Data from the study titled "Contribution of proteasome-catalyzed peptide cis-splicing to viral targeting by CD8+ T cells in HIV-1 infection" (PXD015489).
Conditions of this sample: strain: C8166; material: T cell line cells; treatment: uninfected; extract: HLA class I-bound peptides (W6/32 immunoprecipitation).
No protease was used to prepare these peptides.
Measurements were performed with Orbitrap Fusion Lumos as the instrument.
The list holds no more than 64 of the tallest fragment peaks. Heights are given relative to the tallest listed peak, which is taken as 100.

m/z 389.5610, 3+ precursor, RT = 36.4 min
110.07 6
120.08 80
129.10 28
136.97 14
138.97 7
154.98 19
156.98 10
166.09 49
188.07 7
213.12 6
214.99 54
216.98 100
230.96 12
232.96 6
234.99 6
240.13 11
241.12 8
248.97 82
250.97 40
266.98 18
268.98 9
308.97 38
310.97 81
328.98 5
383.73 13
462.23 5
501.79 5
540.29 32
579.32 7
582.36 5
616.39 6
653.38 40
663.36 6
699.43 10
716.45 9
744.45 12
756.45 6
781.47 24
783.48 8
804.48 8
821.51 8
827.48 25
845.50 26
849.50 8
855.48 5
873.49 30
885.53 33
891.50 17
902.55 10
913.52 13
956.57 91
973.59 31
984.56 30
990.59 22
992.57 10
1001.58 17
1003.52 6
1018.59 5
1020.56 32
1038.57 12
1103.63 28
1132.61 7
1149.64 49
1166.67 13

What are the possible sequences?
1. KEQKLRFAF | 99%

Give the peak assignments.
F immonium	120.08
y1	166.09
y5	653.38
y8-18	1020.56
y4	540.29
b8-17	984.56
y6	781.47
b6-17^2	383.73
p	1166.67
b7-17	913.52
y8	1038.57
b2-18	240.13
b2-17	241.12
b6	783.48

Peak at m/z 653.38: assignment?
m/z 653.38 corresponds to y5, i.e. the last 5 residues (LRFAF), charge 1+.

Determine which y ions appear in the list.
y1, y4, y5, y6 and y8.

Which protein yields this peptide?
Calcineurin subunit B type 1 (PPP3R1, P63098), residues 88 to 96.